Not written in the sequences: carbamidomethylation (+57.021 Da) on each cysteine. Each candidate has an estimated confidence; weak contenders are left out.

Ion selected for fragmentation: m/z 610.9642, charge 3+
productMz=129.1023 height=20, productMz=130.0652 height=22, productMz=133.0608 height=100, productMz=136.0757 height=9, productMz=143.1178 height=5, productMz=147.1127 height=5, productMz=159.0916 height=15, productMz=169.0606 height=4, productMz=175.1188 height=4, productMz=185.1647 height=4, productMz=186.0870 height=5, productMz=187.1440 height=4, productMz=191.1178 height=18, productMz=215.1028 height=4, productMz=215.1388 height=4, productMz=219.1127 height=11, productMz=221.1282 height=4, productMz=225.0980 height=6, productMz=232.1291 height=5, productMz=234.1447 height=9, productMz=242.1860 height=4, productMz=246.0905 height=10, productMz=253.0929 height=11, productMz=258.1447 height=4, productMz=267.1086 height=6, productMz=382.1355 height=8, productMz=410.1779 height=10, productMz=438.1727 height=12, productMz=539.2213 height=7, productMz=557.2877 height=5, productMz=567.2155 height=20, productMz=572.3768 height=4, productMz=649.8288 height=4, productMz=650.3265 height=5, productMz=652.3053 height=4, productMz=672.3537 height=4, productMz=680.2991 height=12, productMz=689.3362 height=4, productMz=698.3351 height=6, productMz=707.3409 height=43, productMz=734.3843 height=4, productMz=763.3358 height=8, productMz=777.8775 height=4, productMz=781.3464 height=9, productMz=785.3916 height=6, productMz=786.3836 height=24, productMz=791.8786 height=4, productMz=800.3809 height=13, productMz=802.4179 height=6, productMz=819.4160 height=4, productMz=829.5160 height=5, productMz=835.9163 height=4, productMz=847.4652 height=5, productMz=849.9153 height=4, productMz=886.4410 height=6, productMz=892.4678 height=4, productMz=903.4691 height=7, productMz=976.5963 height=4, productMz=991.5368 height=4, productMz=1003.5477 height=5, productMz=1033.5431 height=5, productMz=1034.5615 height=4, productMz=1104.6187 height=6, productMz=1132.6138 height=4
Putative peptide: GQDHELTFTLRDWVN (0.99)
Mods: none
Formula: C81H119N23O26
Precursor mass error: +0.6 ppm
Intensity explained: 61%
Bonds covered: 12 of 14
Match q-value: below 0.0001
Protein match: Heat shock protein (VSAL_I2085, B6EI33)
Precursor neutral mass: 1829.871 Da
Marked peaks:
  133.0608 y1
  707.3409 b12++
  567.2155 b5
  159.0916 imm W
  800.3809 b13++
  680.2991 b6
  438.1727 b4
  253.0929 internal DH
  410.1779 a4
  781.3464 b7
  763.3358 b7-H2O
  382.1355 internal DHE
  903.4691 y7
  539.2213 a5
  267.1086 internal HE
  785.3916 y6-NH3
  886.4410 y7-NH3
  802.4179 y6
  698.3351 b12-H2O++
  225.0980 internal DH-CO
  232.1291 y2
  650.3265 b11++ isotope
  186.0870 b2
  689.3362 y5
  849.9153 b14++
  649.8288 b11++
  187.1440 internal LT-CO
  169.0606 b2-NH3
  652.3053 a6
  215.1028 y2-NH3
  215.1388 internal LT

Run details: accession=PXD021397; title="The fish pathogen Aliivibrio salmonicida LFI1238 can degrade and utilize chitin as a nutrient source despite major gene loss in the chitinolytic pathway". Taxon: Aliivibrio salmonicida LFI1238. Conditions of this sample: strain: LFI1238; medium: minimal medium with 1% beta-chitin as sole carbon source; time: mid-exponential phase. Peptides were generated by digestion with trypsin. Setup: Q Exactive, HCD.